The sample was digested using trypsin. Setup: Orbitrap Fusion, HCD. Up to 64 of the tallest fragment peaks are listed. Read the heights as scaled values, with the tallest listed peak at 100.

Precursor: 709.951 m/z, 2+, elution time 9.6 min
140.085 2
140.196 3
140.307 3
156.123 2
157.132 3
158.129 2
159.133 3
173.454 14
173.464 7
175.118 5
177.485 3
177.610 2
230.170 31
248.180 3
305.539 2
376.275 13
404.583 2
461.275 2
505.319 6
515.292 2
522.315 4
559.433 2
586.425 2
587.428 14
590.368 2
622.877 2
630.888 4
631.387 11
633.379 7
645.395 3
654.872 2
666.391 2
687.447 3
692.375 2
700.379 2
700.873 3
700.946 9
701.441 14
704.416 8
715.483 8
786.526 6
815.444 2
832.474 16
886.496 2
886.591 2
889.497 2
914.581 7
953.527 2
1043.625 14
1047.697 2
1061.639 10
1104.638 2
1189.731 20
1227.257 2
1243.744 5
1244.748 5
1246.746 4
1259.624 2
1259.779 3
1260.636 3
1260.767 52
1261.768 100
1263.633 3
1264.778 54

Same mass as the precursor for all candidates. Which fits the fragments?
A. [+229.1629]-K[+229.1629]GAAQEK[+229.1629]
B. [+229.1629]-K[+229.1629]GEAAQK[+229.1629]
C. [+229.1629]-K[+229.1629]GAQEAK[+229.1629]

A, which is [+229.1629]-K[+229.1629]GAAQEK[+229.1629]. In terms of matched b and y ions, the counts are 11 for A, 5 for B and 7 for C.

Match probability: 98%
Marked peaks: 230.170 is whole tag, 376.275 is y1, 505.319 is y2, 522.315 is b6++, 559.433 is a1, 587.428 is b1, 633.379 is y3, 700.946 is prec-H2O++, 701.441 is prec-NH3++, 704.416 is y4, 715.483 is b3, 786.526 is b4, 815.444 is y6-NH3, 832.474 is y6, 886.591 is a5, 914.581 is b5, 1043.625 is b6